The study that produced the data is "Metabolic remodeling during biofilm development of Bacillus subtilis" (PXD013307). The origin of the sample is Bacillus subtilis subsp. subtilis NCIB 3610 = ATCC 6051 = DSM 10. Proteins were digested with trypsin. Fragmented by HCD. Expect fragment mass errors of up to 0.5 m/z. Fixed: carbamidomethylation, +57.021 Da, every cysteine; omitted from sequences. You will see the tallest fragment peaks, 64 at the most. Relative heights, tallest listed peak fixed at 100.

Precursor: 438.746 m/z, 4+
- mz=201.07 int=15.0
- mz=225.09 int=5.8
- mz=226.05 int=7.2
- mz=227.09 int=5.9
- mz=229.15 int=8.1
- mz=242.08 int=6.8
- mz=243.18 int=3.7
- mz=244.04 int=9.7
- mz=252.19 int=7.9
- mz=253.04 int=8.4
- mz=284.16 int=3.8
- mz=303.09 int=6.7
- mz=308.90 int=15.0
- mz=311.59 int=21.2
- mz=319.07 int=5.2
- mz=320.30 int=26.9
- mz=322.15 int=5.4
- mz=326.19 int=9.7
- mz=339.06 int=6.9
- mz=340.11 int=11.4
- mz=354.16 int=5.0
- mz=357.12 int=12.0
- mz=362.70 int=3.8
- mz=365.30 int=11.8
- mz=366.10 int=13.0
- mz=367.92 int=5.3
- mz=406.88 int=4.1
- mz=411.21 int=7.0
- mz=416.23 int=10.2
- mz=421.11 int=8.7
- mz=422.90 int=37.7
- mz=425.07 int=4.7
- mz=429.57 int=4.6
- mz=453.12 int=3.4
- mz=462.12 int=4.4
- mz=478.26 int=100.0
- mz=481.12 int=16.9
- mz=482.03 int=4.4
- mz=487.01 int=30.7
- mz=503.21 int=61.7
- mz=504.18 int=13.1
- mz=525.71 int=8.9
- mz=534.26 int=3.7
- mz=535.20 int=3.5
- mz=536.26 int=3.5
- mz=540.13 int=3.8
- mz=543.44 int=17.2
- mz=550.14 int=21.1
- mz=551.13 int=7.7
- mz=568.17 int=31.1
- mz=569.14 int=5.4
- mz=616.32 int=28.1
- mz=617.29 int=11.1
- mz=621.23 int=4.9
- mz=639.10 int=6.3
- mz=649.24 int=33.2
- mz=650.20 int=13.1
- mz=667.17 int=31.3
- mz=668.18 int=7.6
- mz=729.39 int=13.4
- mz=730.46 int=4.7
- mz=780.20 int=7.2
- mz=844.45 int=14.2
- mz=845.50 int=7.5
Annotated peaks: y2 at 303.09; y3 at 416.23; y4 at 503.21; y5 at 616.32; y5(2+) at 308.90; y6 at 729.39; y6(2+) at 365.30; y7 at 844.45; y7(2+) at 422.90; y8(2+) at 487.01; y9(2+) at 543.44; b2 at 229.15; b3 at 366.10; b4 at 481.12; b5 at 568.17; b6 at 667.17; b5-18 at 550.14; b6-18 at 649.24; a2 at 201.07; b4 13C at 482.03; y4 13C at 504.18; b5-18 13C at 551.13; b5 13C at 569.14; y5 13C at 617.29; b6-18 13C at 650.20; b6 13C at 668.18; y6 13C at 730.46; y7 13C at 845.50
Putative peptide: DLHDSVLQDLISLKR
Certainty: 0.99
Modified residues: none
Molecular formula: C76H130N22O25
Calculated monoisotopic mass: 1750.9577 Da
Share of listed intensity explained: 58%
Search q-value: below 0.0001
Protein's organism: Bacillus subtilis
Neutral mass: 1750.955 Da
Order taken from the database: D1-L2, K14-R15